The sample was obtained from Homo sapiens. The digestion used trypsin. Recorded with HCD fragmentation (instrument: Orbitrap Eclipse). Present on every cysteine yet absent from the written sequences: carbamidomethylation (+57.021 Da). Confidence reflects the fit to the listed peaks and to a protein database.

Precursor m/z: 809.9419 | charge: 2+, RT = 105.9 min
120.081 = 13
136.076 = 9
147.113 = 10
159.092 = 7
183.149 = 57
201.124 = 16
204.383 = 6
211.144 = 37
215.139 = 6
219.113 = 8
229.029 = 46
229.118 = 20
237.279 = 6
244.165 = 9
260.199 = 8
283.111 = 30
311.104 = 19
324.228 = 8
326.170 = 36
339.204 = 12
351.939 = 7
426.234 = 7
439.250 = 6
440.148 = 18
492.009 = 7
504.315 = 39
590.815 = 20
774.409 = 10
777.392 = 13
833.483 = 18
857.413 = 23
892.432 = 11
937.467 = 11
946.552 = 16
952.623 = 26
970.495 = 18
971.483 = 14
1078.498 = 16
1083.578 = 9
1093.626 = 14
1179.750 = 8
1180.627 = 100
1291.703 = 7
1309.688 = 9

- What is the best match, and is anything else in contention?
  DLPIPLITYDAYPK
Confidence: 0.99

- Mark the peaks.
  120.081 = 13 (none)
136.076 = 9 (Imm-Y)
147.113 = 10 (y1)
159.092 = 7 (none)
183.149 = 57 (none)
201.124 = 16 (a2)
204.383 = 6 (none)
211.144 = 37 (none)
215.139 = 6 (none)
219.113 = 8 (none)
229.029 = 46 (none)
229.118 = 20 (b2)
237.279 = 6 (none)
244.165 = 9 (y2)
260.199 = 8 (none)
283.111 = 30 (none)
311.104 = 19 (none)
324.228 = 8 (LPI internal)
326.170 = 36 (b3)
339.204 = 12 (none)
351.939 = 7 (none)
426.234 = 7 (none)
439.250 = 6 (b4)
440.148 = 18 (none)
492.009 = 7 (none)
504.315 = 39 (none)
590.815 = 20 (y10^2)
774.409 = 10 (none)
777.392 = 13 (none)
833.483 = 18 (none)
857.413 = 23 (y7)
892.432 = 11 (none)
937.467 = 11 (none)
946.552 = 16 (none)
952.623 = 26 (none)
970.495 = 18 (y8)
971.483 = 14 (none)
1078.498 = 16 (none)
1083.578 = 9 (y9)
1093.626 = 14 (none)
1179.750 = 8 (none)
1180.627 = 100 (y10)
1291.703 = 7 (none)
1309.688 = 9 (none)

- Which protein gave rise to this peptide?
  N-chimaerin (CHN1, P15882), residues 349 to 362.

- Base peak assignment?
  That's y10 at m/z 1180.627, in other words the last 10 residues (PLITYDAYPK), charge 1+.